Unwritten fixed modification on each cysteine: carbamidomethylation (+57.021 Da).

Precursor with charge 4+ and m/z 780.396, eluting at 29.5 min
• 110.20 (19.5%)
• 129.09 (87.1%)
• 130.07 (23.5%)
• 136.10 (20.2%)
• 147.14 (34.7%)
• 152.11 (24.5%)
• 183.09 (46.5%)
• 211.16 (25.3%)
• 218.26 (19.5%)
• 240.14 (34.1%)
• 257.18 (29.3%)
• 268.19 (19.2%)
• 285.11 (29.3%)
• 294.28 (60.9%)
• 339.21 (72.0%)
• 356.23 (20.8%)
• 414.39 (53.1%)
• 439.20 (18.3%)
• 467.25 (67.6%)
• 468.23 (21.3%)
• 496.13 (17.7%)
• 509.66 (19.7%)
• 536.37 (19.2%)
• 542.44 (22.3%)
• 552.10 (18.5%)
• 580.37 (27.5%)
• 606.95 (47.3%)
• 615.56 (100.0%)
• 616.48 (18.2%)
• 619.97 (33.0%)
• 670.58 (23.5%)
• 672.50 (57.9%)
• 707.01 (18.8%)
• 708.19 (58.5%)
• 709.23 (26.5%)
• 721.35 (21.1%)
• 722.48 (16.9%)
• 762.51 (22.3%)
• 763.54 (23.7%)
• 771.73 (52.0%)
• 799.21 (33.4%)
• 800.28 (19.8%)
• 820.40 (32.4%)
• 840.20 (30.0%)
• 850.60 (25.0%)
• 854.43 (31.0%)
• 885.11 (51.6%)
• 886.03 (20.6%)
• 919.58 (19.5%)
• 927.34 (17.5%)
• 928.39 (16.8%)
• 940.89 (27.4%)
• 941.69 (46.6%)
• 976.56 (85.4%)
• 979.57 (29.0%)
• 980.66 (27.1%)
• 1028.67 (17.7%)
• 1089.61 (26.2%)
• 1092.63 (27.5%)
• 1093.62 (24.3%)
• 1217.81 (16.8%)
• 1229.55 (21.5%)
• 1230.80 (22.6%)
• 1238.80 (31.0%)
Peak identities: 147.14 (y1 +K), 218.26 (y2 +A), 414.39 (y4 +PV), 542.44 (y5 +K), 670.58 (y6 +Q), 1028.67 (y9 +TQE), 1238.80 (y11 +PL), 619.97 (y11^2+), 721.35 (y13^2+ +MA), 885.11 (y23^3+), 211.16 (b2 +[Gln->pyro-Glu]-QV), 339.21 (b3 +Q), 467.25 (b4 +Q), 840.20 (b14^2+), 940.89 (b16^2+ +MA), 129.09 (y1-H2O), 183.09 (a2), 136.10 (imm. Y), 468.23 (b4 isotope)
Candidate: [Gln->pyro-Glu]-QVQQPVMDRYQQHGMAPLTQEQKPVAK (prob. 99%)
Mods: cyclisation to pyroglutamate on the N-terminus
Theoretical neutral mass: 3117.5488 Da
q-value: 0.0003
Protein match: Cell division protein FtsZ (ftsZ, P0A9A8)
Residues: 330-356
Species: Escherichia coli

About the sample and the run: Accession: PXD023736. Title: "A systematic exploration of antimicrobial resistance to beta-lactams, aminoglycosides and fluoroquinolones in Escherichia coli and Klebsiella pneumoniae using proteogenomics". Sample organism: Escherichia coli. Protein digestion was performed with trypsin. Data were collected with HCD fragmentation on Orbitrap Fusion Lumos. MS2 resolution: low (0.5 m/z tolerance).